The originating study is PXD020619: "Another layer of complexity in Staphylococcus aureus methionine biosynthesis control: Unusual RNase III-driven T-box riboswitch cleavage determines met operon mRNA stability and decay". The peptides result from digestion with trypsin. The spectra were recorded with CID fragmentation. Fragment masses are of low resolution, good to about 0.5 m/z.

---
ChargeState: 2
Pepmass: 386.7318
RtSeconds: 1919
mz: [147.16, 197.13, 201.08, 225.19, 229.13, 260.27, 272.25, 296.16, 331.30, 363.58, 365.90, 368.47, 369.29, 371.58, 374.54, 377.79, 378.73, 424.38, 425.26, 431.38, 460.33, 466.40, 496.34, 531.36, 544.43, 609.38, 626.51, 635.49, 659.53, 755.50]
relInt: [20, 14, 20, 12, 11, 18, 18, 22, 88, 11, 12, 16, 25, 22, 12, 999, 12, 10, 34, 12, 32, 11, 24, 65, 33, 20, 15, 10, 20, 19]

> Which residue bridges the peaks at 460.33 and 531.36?
The spacing of 71.03 matches alanine (A), whose residue mass is 71.04.

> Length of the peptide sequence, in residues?
7 residues in total.

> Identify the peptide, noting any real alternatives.
QIAEALK, near certain

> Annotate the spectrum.
260.27 (y(2)), 296.16 (b(3)-NH3), 331.30 (y(3)), 377.79 (parent-H2O(2+)), 425.26 (b(4)-NH3), 460.33 (y(4)), 496.34 (b(5)-NH3), 531.36 (y(5))

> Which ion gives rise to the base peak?
You are looking at parent-H2O(2+) at m/z 377.79, which corresponds to the whole peptide after loss of water.

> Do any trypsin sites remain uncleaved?
There are none.

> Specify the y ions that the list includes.
y2, y3, y4 and y5.